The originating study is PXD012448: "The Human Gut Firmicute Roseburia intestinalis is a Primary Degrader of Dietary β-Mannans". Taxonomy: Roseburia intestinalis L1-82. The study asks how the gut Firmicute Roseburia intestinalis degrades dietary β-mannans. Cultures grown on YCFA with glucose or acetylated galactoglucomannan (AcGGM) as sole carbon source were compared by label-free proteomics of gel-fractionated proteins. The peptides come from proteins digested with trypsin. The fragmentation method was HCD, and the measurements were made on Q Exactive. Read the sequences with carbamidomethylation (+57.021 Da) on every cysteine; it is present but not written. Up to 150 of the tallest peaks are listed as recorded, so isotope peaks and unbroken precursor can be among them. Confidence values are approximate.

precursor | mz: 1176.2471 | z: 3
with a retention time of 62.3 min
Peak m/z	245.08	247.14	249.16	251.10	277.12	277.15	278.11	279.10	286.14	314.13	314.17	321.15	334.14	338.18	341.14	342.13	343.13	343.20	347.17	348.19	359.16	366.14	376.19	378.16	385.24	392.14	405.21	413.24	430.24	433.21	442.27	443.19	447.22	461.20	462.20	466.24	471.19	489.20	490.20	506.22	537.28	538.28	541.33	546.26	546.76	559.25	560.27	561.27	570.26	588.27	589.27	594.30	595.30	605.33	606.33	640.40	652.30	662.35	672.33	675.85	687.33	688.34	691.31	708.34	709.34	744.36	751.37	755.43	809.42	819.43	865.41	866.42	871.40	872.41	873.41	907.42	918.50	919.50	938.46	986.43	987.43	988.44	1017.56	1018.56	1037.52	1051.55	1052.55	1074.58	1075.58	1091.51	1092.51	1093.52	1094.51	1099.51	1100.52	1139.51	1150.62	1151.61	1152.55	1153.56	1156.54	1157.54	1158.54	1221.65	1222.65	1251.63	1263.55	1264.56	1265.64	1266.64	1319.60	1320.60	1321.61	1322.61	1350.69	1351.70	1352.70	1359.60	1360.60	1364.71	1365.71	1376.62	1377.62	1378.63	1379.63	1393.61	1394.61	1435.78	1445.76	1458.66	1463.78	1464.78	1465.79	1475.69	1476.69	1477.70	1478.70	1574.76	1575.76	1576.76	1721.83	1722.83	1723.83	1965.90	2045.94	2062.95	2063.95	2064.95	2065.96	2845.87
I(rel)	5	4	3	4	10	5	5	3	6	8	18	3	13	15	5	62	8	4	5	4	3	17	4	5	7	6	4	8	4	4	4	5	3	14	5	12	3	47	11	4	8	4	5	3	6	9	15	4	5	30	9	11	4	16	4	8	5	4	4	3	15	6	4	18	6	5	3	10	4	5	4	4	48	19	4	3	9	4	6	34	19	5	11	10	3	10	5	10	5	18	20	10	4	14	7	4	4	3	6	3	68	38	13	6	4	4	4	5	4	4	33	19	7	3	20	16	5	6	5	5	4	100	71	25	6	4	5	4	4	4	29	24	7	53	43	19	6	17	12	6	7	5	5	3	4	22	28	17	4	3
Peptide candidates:
  VVDVKVDYVGFEIPDEFVVGYGLDYNQQYR selected as M+1 (90%)
Modifications: none
Share of listed intensity explained: 81%
Explained peaks:
| m/z | ion |
|---|---|
| 245.08 | internal DE |
| 247.14 | internal FV |
| 251.10 | internal DY-CO |
| 277.12 | internal FE |
| 278.11 | internal YN |
| 279.10 | internal DY |
| 286.14 | internal GLD |
| 314.17 | b3 |
| 321.15 | y2-NH3 |
| 334.14 | internal GFE |
| 338.18 | y2 |
| 342.13 | internal PDE |
| 343.13 | internal PDE isotope |
| 343.20 | internal DVK |
| 376.19 | internal EFV |
| 378.16 | internal VDY |
| 385.24 | a4 |
| 392.14 | internal DEF |
| 413.24 | b4 |
| 433.21 | internal VGFE |
| 442.27 | internal VDVK |
| 447.22 | internal GFEI |
| 466.24 | y3 |
| 489.20 | internal PDEF |
| 490.20 | internal PDEF isotope |
| 506.22 | internal LDYN |
| 541.33 | b5 |
| 570.26 | y9-NH3²⁺ |
| 588.27 | internal PDEFV |
| 589.27 | internal PDEFV isotope |
| 594.30 | y4 |
| 595.30 | y4 isotope |
| 640.40 | b6 |
| 675.85 | b12²⁺ |
| 687.33 | internal PDEFVV |
| 688.34 | internal PDEFVV isotope |
| 691.31 | y5-NH3 |
| 708.34 | y5 |
| 709.34 | y5 isotope |
| 755.43 | b7 |
| 871.40 | y6 |
| 872.41 | y6 isotope |
| 873.41 | y6 2nd isotope |
| 918.50 | b8 |
| 919.50 | b8 isotope |
| 986.43 | y7 |
| 987.43 | y7 isotope |
| 988.44 | y7 2nd isotope |
| 1017.56 | b9 |
| 1018.56 | b9 isotope |
| 1074.58 | b10 |
| 1075.58 | b10 isotope |
| 1099.51 | y8 |
| 1100.52 | y8 isotope |
| 1139.51 | y9-NH3 |
| 1156.54 | y9 |
| 1157.54 | y9 isotope |
| 1158.54 | y9 2nd isotope |
| 1221.65 | b11 |
| 1222.65 | b11 isotope |
| 1319.60 | y10 |
| 1320.60 | y10 isotope |
| 1321.61 | y10 2nd isotope |
| 1322.61 | y10 3rd isotope |
| 1350.69 | b12 |
| 1351.70 | b12 isotope |
| 1352.70 | b12 2nd isotope |
| 1359.60 | y11-NH3 |
| 1360.60 | y11-NH3 isotope |
| 1376.62 | y11 |
| 1377.62 | y11 isotope |
| 1378.63 | y11 2nd isotope |
| 1379.63 | y11 3rd isotope |
| 1435.78 | a13 |
| 1445.76 | b13-H2O |
| 1458.66 | y12-NH3 |
| 1463.78 | b13 |
| 1464.78 | b13 isotope |
| 1465.79 | b13 2nd isotope |
| 1475.69 | y12 |
| 1476.69 | y12 isotope |
| 1477.70 | y12 2nd isotope |
| 1478.70 | y12 3rd isotope |
| 1574.76 | y13 |
| 1575.76 | y13 isotope |
| 1576.76 | y13 2nd isotope |
| 1721.83 | y14 |
| 1722.83 | y14 isotope |
| 1723.83 | y14 2nd isotope |
| 1965.90 | y16 |
| 2045.94 | y17-NH3 |
| 2062.95 | y17 |
| 2063.95 | y17 isotope |
| 2064.95 | y17 2nd isotope |
| 2065.96 | y17 3rd isotope |